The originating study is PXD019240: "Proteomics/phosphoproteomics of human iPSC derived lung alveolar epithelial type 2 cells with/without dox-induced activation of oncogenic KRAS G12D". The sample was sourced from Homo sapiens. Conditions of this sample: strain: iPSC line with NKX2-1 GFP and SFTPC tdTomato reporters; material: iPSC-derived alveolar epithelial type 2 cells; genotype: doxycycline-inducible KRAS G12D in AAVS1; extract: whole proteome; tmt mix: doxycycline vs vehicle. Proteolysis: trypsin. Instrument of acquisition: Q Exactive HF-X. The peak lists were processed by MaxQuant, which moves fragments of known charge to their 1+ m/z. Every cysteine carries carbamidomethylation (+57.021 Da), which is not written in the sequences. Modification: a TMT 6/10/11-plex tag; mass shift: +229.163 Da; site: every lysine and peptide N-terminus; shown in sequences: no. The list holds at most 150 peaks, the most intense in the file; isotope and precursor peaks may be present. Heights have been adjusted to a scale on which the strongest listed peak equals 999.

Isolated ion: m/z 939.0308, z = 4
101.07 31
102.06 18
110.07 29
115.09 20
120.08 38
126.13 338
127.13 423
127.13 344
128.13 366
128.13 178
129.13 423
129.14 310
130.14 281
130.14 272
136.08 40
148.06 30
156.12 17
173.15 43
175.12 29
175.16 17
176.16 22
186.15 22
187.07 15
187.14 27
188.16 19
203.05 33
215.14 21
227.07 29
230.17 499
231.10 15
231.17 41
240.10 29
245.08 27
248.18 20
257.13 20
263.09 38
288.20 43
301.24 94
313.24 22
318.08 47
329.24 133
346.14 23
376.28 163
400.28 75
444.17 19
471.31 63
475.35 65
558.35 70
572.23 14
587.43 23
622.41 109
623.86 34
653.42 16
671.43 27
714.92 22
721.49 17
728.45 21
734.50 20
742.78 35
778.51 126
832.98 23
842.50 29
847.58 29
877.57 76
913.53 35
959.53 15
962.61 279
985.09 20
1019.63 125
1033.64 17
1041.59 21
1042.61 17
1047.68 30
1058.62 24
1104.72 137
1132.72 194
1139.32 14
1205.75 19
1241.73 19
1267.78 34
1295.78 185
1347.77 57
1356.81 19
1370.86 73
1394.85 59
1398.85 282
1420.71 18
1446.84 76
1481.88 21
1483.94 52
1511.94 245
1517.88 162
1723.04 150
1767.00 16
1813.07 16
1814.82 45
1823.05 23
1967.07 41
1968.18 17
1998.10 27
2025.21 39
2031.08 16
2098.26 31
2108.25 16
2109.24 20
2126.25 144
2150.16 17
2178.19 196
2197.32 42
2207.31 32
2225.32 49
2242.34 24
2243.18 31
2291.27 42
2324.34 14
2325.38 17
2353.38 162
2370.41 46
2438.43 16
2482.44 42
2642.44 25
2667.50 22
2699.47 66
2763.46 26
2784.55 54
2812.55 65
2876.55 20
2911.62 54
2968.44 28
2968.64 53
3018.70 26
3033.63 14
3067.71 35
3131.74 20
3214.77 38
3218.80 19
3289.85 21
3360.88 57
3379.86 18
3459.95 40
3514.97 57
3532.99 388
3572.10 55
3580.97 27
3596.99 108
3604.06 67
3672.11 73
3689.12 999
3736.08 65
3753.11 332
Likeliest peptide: VAASIGNAQKLPM(+15.99)CDKCGTGIVGVFVK
Est. probability: 99%
Formula: C154[13C]16H286N38[15N]4O45S3
Calculated mass: 3752.0963 Da
Precursor mass error: -0.6 ppm
Bond coverage: 22 of 26
Protein: PDZ and LIM domain protein 1 (PDLIM1, O00151)
Residues: 247-273
Fragment assignments: imm Q (101.07), imm F (120.08), tag reporter (126.13), tag reporter (127.13), tag reporter (127.13), tag reporter (128.13), tag reporter (128.13), tag reporter (129.13), tag reporter (129.14), tag reporter (130.14), tag reporter (130.14), cleaved tag (230.17), cleaved tag M+1 (231.17), a1 (301.24), b1 (329.24), y1 (376.28), b2 (400.28), b3 (471.31), y2 (475.35), b4 (558.35), y3 (622.41), b5-H2O (653.42), b5 (671.43), y4 (721.49), b6 (728.45), y5 (778.51), b7 (842.50), y6 (877.57), b8 (913.53), b9 (1041.59), y8 (1047.68), y10 (1205.75), y11-H2O (1347.77), a10 (1370.86), b10 (1398.85), a11 (1483.94), b11 (1511.94), y12 (1723.04), b15-CH4SO (1967.07), y14 (1998.10), b15 (2031.08), y16-CH4SO (2178.19), y17-CH4SO (2291.27), b16-CH4SO (2324.34), b19-CH4SO (2642.44), b20-CH4SO (2699.47), b20 (2763.46), b21-CH4SO (2812.55), b21 (2876.55), y20 (2911.62), b23-CH4SO (2968.64), y22-CH4SO (3018.70), b24-CH4SO (3067.71), b25-CH4SO (3214.77), y24-CH4SO (3218.80), y25-CH4SO (3289.85), y26-CH4SO (3360.88), precursor (3753.11)